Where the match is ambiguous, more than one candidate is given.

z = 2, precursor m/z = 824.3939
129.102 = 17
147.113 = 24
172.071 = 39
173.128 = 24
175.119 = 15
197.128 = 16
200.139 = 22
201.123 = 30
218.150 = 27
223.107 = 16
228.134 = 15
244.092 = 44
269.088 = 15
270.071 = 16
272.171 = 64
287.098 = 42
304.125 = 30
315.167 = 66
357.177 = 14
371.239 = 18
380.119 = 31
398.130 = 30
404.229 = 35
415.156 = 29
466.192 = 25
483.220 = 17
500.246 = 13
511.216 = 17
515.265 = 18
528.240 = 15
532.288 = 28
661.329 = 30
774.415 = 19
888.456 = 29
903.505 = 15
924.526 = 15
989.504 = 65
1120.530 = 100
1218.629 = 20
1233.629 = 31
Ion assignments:
147.11: y1 +K
218.15: y2 +A
404.23: y3 +W
532.29: y4 +Q
661.33: y5 +E
774.42: y6 +L
888.46: y7 +N
989.50: y8 +T
1233.63: y10 +IM
172.07: b2 +GN
287.10: b3 +D
415.16: b4 +Q
528.24: b5 +I
129.10: y1-H2O
200.14: y2-H2O
201.12: y2-NH3
515.27: y4-NH3
269.09: b3-H2O
270.07: b3-NH3
398.13: b4-NH3
511.22: b5-NH3
500.25: a5
228.13: internal-NL
244.09: internal-DQ
357.18: internal-DQI
Possible identities: {"GNDQIMTNLEQWAK": "99%"}
Mods: none | Formula: C70H110N20O24S | Error: +0.6 ppm | Backbone bonds with an ion: 12 of 13 | Species: Homo sapiens | Observed mass: 1646.773 Da | Order not fixed by the main ion series: G1-N2

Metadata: The sample analysed here came from Homo sapiens. Conditions of this sample: material: ejaculated spermatozoa. Protein digestion was performed with trypsin. Dissociation method: HCD.